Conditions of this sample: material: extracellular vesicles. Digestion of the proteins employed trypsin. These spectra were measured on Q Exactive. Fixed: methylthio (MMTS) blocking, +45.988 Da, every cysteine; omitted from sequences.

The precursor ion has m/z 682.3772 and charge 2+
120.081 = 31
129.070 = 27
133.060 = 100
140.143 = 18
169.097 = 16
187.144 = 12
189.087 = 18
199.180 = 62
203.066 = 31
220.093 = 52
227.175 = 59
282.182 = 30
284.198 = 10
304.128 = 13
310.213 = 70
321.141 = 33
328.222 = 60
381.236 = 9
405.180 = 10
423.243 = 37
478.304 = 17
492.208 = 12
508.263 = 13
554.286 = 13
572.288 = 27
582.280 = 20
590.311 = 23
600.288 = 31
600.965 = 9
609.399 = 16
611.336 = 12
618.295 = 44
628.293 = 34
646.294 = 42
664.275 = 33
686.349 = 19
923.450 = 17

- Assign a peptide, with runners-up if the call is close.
  1) LITLPAISSFTSN [99%]

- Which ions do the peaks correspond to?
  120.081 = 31 F immonium
129.070 = 27 ?
133.060 = 100 y1
140.143 = 18 ?
169.097 = 16 PA internal
187.144 = 12 ?
189.087 = 18 TS internal
199.180 = 62 a2
203.066 = 31 y2-NH3
220.093 = 52 y2
227.175 = 59 b2
282.182 = 30 LPA internal
284.198 = 10 ?
304.128 = 13 ?
310.213 = 70 b3-H2O
321.141 = 33 y3
328.222 = 60 b3
381.236 = 9 ?
405.180 = 10 ?
423.243 = 37 ?
478.304 = 17 ?
492.208 = 12 ?
508.263 = 13 ?
554.286 = 13 ?
572.288 = 27 ?
582.280 = 20 ?
590.311 = 23 ?
600.288 = 31 ?
600.965 = 9 ?
609.399 = 16 b6
611.336 = 12 ?
618.295 = 44 ?
628.293 = 34 ?
646.294 = 42 ?
664.275 = 33 ?
686.349 = 19 ?
923.450 = 17 y9

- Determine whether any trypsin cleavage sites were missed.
  No missed sites.

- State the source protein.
  Cell wall mannoprotein PST1 (PST1, Q12355), residues 126 to 138.

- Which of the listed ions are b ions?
  b2, b3 and b6.

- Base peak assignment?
  The ion y1 accounts for m/z 133.060: the last residue (N), charge 1+.